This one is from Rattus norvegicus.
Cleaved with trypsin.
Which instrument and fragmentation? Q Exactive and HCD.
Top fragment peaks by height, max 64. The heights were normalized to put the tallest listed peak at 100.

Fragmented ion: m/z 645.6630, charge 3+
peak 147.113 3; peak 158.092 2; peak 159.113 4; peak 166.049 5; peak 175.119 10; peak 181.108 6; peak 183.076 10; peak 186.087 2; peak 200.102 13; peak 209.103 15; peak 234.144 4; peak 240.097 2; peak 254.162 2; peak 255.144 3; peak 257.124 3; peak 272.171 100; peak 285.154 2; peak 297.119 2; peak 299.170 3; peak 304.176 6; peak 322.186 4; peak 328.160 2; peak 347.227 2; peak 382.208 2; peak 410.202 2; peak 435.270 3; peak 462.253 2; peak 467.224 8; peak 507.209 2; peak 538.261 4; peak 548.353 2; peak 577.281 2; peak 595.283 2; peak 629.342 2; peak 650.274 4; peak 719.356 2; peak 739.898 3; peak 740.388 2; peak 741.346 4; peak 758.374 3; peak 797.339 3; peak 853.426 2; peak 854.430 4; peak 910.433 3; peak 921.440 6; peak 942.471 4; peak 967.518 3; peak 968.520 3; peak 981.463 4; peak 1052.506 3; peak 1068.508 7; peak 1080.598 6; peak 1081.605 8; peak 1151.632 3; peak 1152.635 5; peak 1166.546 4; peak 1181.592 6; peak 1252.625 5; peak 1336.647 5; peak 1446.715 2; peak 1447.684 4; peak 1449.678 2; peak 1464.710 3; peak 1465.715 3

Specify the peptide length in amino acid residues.
Residue count: 17.

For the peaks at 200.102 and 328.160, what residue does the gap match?
Observed difference: 128.058. Matching residue: glutamine (Q). Residue mass: 128.059.

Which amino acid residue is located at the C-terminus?
R, arginine.

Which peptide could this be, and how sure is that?
AQQGLNAALFYENKDPR, probability 99%

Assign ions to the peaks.
| m/z | ion |
|---|---|
| 175.119 | y1+ |
| 272.171 | y2+ |
| 758.374 | y6+ |
| 921.440 | y7+ |
| 1068.508 | y8+ |
| 1181.592 | y9+ |
| 1252.625 | y10+ |
| 719.356 | y12++ |
| 200.102 | b2+ |
| 328.160 | b3+ |
| 158.092 | y1-NH3+ |
| 254.162 | y2-H2O+ |
| 255.144 | y2-NH3+ |
| 741.346 | y6-NH3+ |
| 183.076 | b2-NH3+ |
| 595.283 | b6-NH3+ |
| 186.087 | internal QG |
| 257.124 | internal QQ |
| 285.154 | internal GLN |
| 299.170 | internal QGL |